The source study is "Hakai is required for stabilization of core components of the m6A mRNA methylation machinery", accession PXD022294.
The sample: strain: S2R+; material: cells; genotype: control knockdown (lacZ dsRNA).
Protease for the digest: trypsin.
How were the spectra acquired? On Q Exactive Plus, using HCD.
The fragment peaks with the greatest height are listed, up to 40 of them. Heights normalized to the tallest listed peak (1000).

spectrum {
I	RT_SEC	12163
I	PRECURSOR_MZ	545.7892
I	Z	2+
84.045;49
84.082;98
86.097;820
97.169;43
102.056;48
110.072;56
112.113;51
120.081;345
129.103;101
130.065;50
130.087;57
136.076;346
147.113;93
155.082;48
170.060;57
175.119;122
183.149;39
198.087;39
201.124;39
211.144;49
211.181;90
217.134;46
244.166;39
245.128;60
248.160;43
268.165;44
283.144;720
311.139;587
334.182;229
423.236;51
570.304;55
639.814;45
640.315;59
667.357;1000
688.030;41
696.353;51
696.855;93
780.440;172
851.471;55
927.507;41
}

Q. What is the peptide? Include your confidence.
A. YFIPFFTR, probability 0.99

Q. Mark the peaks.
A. immonium L/I 86.097; immonium F 120.081; immonium Y 136.076; y1 175.119; int. IP-28 183.149; int. IP 211.144; int. PF-28 217.134; int. PF 245.128; a2 283.144; b2 311.139; y5(2+) 334.182; y3 423.236; y4 570.304; y5 667.357; y6 780.440; y7 927.507

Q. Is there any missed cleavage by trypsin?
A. It has none.

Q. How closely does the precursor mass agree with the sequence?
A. The mass error is -0.8 ppm, as the calculated m/z is 545.7897.

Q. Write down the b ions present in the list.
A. b2.